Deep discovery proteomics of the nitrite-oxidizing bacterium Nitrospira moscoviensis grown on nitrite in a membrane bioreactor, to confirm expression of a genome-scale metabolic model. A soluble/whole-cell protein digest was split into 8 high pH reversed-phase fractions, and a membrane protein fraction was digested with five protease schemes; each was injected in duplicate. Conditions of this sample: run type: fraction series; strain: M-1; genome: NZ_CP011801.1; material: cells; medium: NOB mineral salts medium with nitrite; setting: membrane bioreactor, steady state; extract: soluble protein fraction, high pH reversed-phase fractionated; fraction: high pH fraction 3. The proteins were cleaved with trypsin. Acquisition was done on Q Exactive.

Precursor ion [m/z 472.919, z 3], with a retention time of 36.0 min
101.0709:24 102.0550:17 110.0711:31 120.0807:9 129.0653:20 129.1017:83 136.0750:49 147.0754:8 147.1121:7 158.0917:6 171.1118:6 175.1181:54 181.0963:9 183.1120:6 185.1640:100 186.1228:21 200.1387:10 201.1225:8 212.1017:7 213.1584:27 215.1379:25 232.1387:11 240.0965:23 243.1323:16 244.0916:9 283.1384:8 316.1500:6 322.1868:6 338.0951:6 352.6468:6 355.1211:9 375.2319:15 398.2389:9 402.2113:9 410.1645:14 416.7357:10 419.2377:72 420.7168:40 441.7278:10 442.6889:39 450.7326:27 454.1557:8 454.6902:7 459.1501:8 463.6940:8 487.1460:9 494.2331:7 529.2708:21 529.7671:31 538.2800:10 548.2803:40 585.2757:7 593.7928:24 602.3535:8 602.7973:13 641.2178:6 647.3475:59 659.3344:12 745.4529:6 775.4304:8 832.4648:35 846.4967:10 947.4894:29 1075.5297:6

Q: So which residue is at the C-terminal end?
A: R, arginine.

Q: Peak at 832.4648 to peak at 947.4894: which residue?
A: It works out to 115.0246, which fits aspartate (D) (residue mass 115.0269).

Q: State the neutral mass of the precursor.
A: The value is 1415.735 Da, the product of (m/z − 1.00728) and 3.

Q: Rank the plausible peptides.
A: VLEQDGKVEPFR (confidence 0.99)

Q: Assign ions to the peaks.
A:
- Q immonium, 101.0709
- E immonium, 102.0550
- F immonium, 120.0807
- y1-17, 158.0917
- y1, 175.1181
- a2, 185.1640
- internal GK, 186.1228
- b2, 213.1584
- internal LE-28, 215.1379
- internal LE, 243.1323
- internal QD, 244.0916
- y2, 322.1868
- y3-17, 402.2113
- y7^2+, 416.7357
- y3, 419.2377
- y9-18^2+, 529.2708
- y9-17^2+, 529.7671
- y9^2+, 538.2800
- y4, 548.2803
- y10-18^2+, 593.7928
- y10^2+, 602.7973
- y5, 647.3475
- y11^2+, 659.3344
- y7, 832.4648
- y8, 947.4894

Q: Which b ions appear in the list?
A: b2.